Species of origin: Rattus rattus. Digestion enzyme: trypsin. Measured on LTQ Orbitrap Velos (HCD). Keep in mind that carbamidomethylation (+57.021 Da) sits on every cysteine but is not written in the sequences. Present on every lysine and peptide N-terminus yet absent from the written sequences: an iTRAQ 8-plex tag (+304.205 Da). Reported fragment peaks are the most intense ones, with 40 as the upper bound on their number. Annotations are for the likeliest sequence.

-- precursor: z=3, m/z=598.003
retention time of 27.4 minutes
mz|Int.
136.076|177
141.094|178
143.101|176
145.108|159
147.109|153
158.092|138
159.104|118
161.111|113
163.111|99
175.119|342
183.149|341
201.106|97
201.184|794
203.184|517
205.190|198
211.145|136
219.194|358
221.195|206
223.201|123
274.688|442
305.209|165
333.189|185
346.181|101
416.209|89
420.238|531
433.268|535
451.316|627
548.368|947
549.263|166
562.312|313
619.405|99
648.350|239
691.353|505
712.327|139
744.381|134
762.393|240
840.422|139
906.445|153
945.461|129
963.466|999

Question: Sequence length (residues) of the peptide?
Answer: Number of residues: 12.

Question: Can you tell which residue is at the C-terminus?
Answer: Lysine, i.e. K.

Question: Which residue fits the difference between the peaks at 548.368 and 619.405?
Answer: The spacing comes out at 71.037. That corresponds to alanine (A), residue mass 71.037.

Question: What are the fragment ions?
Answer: PL-CO internal = 183.149, PL internal = 211.145, y2++ = 274.688, intact tag = 305.209, b1+ = 433.268, y1+ = 451.316, y2+ = 548.368, b2+ = 562.312, y3+ = 619.405, b3+ = 691.353, b4-H2O+ = 744.381, b4+ = 762.393, b6+ = 906.445, b7-H2O+ = 945.461, b7+ = 963.466

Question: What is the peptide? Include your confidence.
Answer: {"QEEASGGPLAPK": 0.99}
Likely also present: DLDKYSESAR/3 at m/z 597.99, with y1+ = 175.119, y3+ = 333.189, y5+ = 549.263, b3+ = 648.350, y6+ = 712.327